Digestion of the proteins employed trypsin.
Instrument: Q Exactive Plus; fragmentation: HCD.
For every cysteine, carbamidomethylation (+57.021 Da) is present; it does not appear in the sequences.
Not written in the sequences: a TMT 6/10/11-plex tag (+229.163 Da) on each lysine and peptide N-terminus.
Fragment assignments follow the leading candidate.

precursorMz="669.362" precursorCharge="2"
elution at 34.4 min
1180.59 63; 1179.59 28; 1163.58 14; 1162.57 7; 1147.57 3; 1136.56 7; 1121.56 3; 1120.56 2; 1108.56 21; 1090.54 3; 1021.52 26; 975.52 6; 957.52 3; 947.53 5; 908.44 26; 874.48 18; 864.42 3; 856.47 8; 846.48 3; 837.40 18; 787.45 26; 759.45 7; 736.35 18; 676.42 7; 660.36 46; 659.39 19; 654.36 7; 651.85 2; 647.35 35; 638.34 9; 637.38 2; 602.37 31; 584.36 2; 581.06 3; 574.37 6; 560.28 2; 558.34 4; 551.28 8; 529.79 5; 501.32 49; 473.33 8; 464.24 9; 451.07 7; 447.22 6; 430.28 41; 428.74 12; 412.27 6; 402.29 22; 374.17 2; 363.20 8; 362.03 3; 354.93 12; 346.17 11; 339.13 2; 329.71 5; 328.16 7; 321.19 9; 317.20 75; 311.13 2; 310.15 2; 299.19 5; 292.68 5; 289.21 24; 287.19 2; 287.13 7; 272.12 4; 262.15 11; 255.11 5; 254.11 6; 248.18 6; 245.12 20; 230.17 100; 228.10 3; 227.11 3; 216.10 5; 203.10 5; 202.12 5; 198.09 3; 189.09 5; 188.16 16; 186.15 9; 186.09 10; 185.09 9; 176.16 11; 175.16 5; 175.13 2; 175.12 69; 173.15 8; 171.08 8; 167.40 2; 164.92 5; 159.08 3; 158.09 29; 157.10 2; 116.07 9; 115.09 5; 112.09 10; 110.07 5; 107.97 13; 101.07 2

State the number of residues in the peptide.
Peptide length = 11 residues.

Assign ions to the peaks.
y1 +R: 175.12
y2 +S: 262.15
y3 +T: 363.20
y4 +T: 464.24
y5 +S: 551.28
y7 +GQ: 736.35
y8 +T: 837.40
y9 +A: 908.44
y10 +L: 1021.52
b1 +S: 317.20
b2 +L: 430.28
b3 +A: 501.32
b4 +T: 602.37
b5 +G: 659.39
b6 +Q: 787.45
b7 +S: 874.48
b8 +T: 975.52
y1-NH3: 158.09
y2-NH3: 245.12
y3-NH3: 346.17
y4-NH3: 447.22
b2-H2O: 412.27
b4-H2O: 584.36
b7-H2O: 856.47
b8-H2O: 957.52
a1: 289.21
a2: 402.29
a3: 473.33
a4: 574.37
a6: 759.45
a7: 846.48
a8: 947.53
parent-H2O^2+: 660.36
internal TG: 159.08
internal ST-H2O: 171.08
internal TT-H2O: 185.09
internal GQ: 186.09
internal ST: 189.09
internal QS-H2O: 198.09
internal TT: 203.10
internal QS: 216.10
internal TGQ: 287.13
internal TGQS: 374.17
imm Q: 101.07
imm R-NH3: 112.09
tag ion: 230.17

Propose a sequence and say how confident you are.
SLATGQSTTSR [0.99]

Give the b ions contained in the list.
b1, b2, b3, b4, b5, b6, b7 and b8.

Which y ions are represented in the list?
y1, y2, y3, y4, y5, y7, y8, y9 and y10.

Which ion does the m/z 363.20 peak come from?
The ion y3 accounts for m/z 363.20: the last 3 residues (TSR), charge 1+.

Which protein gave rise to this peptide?
Proline-rich protein 12 (Prr12, E9PYL2), residues 1769 to 1779.